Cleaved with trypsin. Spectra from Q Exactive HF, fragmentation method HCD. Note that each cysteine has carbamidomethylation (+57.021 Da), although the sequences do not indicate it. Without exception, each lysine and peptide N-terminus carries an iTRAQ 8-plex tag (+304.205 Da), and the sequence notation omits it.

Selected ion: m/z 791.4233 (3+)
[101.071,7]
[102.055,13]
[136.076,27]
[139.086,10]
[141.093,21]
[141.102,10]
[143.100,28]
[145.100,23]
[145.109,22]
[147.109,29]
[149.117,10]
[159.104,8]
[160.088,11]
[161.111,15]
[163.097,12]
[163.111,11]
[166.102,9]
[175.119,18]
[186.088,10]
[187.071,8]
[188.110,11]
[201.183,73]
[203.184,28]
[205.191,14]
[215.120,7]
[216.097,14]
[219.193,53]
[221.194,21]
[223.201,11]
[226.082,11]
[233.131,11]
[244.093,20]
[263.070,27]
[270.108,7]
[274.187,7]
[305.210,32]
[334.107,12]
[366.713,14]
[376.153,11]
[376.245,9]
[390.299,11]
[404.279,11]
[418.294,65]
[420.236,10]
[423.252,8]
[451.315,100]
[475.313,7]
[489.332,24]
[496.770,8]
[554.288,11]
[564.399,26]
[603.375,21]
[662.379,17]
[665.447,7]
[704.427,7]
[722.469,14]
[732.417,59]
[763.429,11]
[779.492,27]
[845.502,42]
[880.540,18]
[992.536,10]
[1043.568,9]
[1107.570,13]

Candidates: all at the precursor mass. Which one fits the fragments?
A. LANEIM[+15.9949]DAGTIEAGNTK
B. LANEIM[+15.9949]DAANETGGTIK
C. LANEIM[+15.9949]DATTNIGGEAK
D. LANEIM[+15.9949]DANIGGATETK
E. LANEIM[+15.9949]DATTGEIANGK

B. Matched fragment ions of the b and y series: 8 for A, 13 for B, 8 for C, 8 for D and 8 for E.

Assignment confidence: 0.99
Interpreted peaks: 102.06 is Imm-E; 216.10 is int. TGG; 274.19 is y2-NH3++; 305.21 is tag ion; 334.11 is int. M[+15.9949]DA; 376.15 is int. IM[+15.9949]D; 390.30 is a1+; 418.29 is b1+; 451.32 is y1+; 489.33 is b2+; 564.40 is y2+; 603.38 is b3+; 665.45 is y3+; 704.43 is a4+; 722.47 is y4+; 732.42 is b4+; 779.49 is y5+; 845.50 is b5+; 880.54 is y6+; 992.54 is b6+; 1043.57 is b7-CH4SO+; 1107.57 is b7+